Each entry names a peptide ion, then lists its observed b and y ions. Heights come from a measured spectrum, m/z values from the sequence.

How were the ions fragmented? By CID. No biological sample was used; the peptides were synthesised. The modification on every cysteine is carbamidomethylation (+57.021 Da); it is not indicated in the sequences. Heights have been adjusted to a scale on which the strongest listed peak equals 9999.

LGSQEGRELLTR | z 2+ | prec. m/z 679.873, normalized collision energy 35
258.145 [1136] [b3]
276.167 [1817] [y2]
364.688 [227] [b7++]
386.203 [454] [b4]
389.251 [3181] [y3]
394.243 [454] [y6++]
422.754 [9545] [y7++]
429.209 [227] [b8++]
485.751 [909] [b9++]
487.275 [1817] [y8++]
502.335 [9999] [y4]
515.246 [909] [b5]
542.293 [909] [b10++]
551.304 [909] [y9++]
572.267 [227] [b6]
592.817 [454] [b11++]
594.820 [4091] [y10++]
623.331 [2500] [y11++]
631.377 [5683] [y5]
728.369 [2727] [b7]
844.500 [2273] [y7]
857.411 [8637] [b8]
970.495 [4545] [b9]
1083.579 [5454] [b10]
1101.601 [227] [y9]
1184.627 [5908] [b11]
1188.633 [227] [y10]

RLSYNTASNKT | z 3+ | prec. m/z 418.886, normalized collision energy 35
260.640 [952] [y5++]
311.164 [952] [y6++]
317.669 [952] [b5++]
357.224 [952] [b3]
362.203 [952] [y3]
368.185 [4760] [y7++]
403.711 [7143] [b7++]
447.227 [476] [b8++]
449.235 [9999] [y4]
504.249 [476] [b9++]
520.273 [5712] [y5]
568.296 [4760] [b10++]
634.331 [1904] [b5]
735.378 [952] [b6]

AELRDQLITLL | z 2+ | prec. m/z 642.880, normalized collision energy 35
245.186 [1034] [y2]
346.234 [2069] [y3]
459.318 [690] [y4]
470.272 [1034] [b4]
520.790 [5864] [b9++]
542.840 [345] [y9++]
572.402 [517] [y5]
577.332 [9999] [b10++]
585.299 [345] [b5]
607.361 [345] [y10++]
713.358 [345] [b6]
826.442 [1551] [b7]
939.526 [8793] [b8]
1040.573 [4138] [b9]
1153.658 [345] [b10]

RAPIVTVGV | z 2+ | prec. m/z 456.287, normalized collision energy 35
175.108 [2500] [y2]
228.146 [200] [b2]
274.176 [1700] [y3]
319.703 [400] [b6++]
369.237 [4099] [b7++]
375.224 [1999] [y4]
397.748 [9999] [b8++]
438.282 [2300] [b4]
474.292 [500] [y5]
537.351 [2600] [b5]
638.398 [3401] [b6]
737.467 [6298] [b7]
794.488 [2099] [b8]

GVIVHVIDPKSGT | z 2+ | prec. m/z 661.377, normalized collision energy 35
270.181 [300] [b3]
369.250 [100] [b4]
392.214 [100] [y4]
465.774 [400] [b9++]
477.256 [800] [y9++]
489.267 [8900] [y5]
506.309 [800] [b5]
526.790 [300] [y10++]
529.821 [100] [b10++]
573.338 [500] [b11++]
583.332 [400] [y11++]
601.848 [700] [b12++]
604.294 [600] [y6]
605.377 [2500] [b6]
717.378 [1100] [y7]
718.461 [1400] [b7]
816.446 [900] [y8]
833.488 [9999] [b8]
930.541 [100] [b9]
953.505 [1100] [y9]
1052.573 [200] [y10]
1058.636 [300] [b10]

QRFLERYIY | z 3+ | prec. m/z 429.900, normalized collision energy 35
182.081 [1500] [y1]
497.267 [300] [b7++]
545.319 [1200] [b4]
553.809 [9999] [b8++]
743.372 [100] [y5]

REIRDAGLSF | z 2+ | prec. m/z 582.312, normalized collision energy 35
253.118 [1666] [y2]
286.151 [1482] [b2]
335.685 [9999] [b5++]
371.204 [926] [b6++]
399.235 [1296] [b3]
456.257 [2037] [b8++]
494.261 [555] [y5]
499.773 [2593] [b9++]
555.336 [555] [b4]
670.363 [1296] [b5]
765.389 [370] [y7]
878.473 [2221] [y8]
1007.516 [926] [y9]

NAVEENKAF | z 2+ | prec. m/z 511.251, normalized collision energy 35
166.086 [3000] [y1]
186.087 [1800] [b2]
237.123 [1000] [y2]
240.134 [200] [y4++]
285.156 [5698] [b3]
365.218 [300] [y3]
393.193 [1000] [b7++]
414.198 [1999] [b4]
418.711 [1000] [y7++]
428.712 [3401] [b8++]
454.230 [300] [y8++]
479.261 [1400] [y4]
543.241 [500] [b5]
608.304 [2099] [y5]
657.284 [300] [b6]
737.346 [9999] [y6]
785.379 [1999] [b7]
836.415 [4799] [y7]
856.416 [7900] [b8]

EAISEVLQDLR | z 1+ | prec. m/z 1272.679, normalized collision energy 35
401.203 [200] [b4]
403.230 [900] [y3]
530.246 [300] [b5]
531.289 [1000] [y4]
629.314 [1100] [b6]
644.373 [1300] [y5]
742.398 [600] [b7]
743.441 [6801] [y6]
870.457 [300] [b8]
872.484 [1800] [y7]
959.516 [1800] [y8]
985.484 [1300] [b9]
1072.600 [2199] [y9]
1098.568 [700] [b10]
1143.637 [9999] [y10]

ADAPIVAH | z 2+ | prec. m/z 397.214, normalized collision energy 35
156.077 [300] [y1]
187.071 [2300] [b2]
227.114 [700] [y2]
258.108 [4199] [b3]
268.663 [3300] [y5++]
304.182 [5898] [y6++]
326.182 [1000] [y3]
355.161 [200] [b4]
361.695 [100] [y7++]
439.266 [2800] [y4]
468.245 [300] [b5]
536.319 [9999] [y5]
567.314 [300] [b6]
607.356 [4599] [y6]
722.383 [300] [y7]

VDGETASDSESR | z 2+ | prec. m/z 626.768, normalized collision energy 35
215.103 [800] [b2]
262.151 [1200] [y2]
272.124 [500] [b3]
391.194 [500] [y3]
401.167 [1700] [b4]
426.688 [200] [y8++]
478.226 [2199] [y4]
502.214 [1100] [b5]
519.720 [600] [y10++]
573.251 [2099] [b6]
577.234 [500] [y11++]
593.253 [3000] [y5]
660.284 [300] [b7]
680.285 [9999] [y6]
751.322 [7597] [y7]
775.310 [900] [b8]
852.369 [9301] [y8]
862.342 [200] [b9]
981.412 [500] [y9]
991.385 [500] [b10]
1038.433 [2900] [y10]
1078.417 [100] [b11]
1153.460 [600] [y11]

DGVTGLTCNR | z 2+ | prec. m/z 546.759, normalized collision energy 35
173.056 [200] [b2]
175.119 [300] [y1]
272.124 [2900] [b3]
289.162 [900] [y2]
373.172 [3200] [b4]
411.200 [3999] [y7++]
430.193 [700] [b5]
449.193 [2700] [y3]
460.735 [600] [y8++]
489.245 [700] [y9++]
644.325 [1600] [b7]
663.324 [2099] [y5]
720.346 [6601] [y6]
804.356 [600] [b8]
821.393 [9999] [y7]
918.399 [300] [b9]

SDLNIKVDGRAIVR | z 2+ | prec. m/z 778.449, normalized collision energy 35
430.193 [300] [b4]
458.309 [300] [y4]
507.314 [100] [y9++]
543.277 [300] [b5]
563.856 [200] [y10++]
620.878 [300] [y11++]
671.431 [3200] [y6]
677.420 [9999] [y12++]
734.933 [200] [y13++]
770.441 [300] [b7]
885.468 [1999] [b8]
1098.590 [100] [b10]
1381.780 [500] [b13]

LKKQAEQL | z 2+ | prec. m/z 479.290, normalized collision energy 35
242.186 [4899] [b2]
260.160 [1400] [y2]
349.713 [800] [b6++]
358.701 [900] [y6++]
370.281 [1000] [b3]
389.203 [300] [y3]
413.743 [7099] [b7++]
422.748 [9999] [y7++]
460.240 [800] [y4]
498.340 [1600] [b4]
569.377 [1600] [b5]
588.299 [900] [y5]
698.420 [3701] [b6]
716.394 [9398] [y6]
826.478 [400] [b7]
844.489 [600] [y7]